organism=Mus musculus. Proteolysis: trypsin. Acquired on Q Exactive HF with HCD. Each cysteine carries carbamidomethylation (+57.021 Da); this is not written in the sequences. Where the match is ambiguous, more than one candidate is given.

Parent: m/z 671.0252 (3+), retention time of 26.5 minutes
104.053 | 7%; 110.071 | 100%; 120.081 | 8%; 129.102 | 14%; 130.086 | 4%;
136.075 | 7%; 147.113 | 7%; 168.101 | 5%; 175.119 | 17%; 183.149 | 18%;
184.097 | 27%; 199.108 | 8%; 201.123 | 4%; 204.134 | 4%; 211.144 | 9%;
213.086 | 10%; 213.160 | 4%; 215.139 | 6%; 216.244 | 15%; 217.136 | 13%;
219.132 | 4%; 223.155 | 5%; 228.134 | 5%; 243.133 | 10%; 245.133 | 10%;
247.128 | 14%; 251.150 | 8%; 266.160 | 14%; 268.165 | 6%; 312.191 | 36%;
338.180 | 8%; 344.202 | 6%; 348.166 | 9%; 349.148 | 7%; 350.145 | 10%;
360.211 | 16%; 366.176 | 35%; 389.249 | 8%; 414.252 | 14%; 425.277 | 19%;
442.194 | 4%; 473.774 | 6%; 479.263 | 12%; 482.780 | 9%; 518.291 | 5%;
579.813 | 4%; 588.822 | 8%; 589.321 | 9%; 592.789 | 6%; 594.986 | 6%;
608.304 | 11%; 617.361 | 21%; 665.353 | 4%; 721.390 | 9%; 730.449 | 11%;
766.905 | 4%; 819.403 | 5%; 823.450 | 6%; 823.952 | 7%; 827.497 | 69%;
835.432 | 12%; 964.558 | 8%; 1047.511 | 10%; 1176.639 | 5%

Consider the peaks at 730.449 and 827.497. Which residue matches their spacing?
Measured gap 97.048 versus residue mass 97.053: a match to proline (P).

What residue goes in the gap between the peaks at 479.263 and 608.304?
The difference is 129.041, which corresponds to glutamate (E), residue mass 129.043.

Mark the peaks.
y1 at 175.119, y3 at 389.249, y4 at 518.291, y5 at 617.361, y6 at 730.449, y7 at 827.497, y7^2+ at 414.252, y8 at 964.558, y8^2+ at 482.780, y10 at 1176.639, y10^2+ at 588.822, y13^2+ at 766.905, y14^2+ at 823.450, y15^3+ at 594.986, b2 at 366.176, b3 at 479.263, b4 at 608.304, b5 at 721.390, b6 at 835.432, b8 at 1047.511, b9^2+ at 592.789, y8-H2O^2+ at 473.774, y10-H2O^2+ at 579.813, b2-H2O at 348.166, b2-NH3 at 349.148, a1 at 201.123, a2 at 338.180, prec-NH3^3+ at 665.353, internal-PI-CO at 183.149, internal-PI at 211.144, internal-PD at 213.086, internal-IV at 213.160, internal-TL at 215.139, internal-HL-CO at 223.155, internal-IN at 228.134, internal-LE at 243.133, internal-HL at 251.150, internal-PDH at 350.145, immonium H at 110.071, y10^2+ 13C at 589.321, y14^2+ 13C at 823.952

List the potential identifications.
1) K[+100.0160]HLEINPDHPIVETLR, 0.99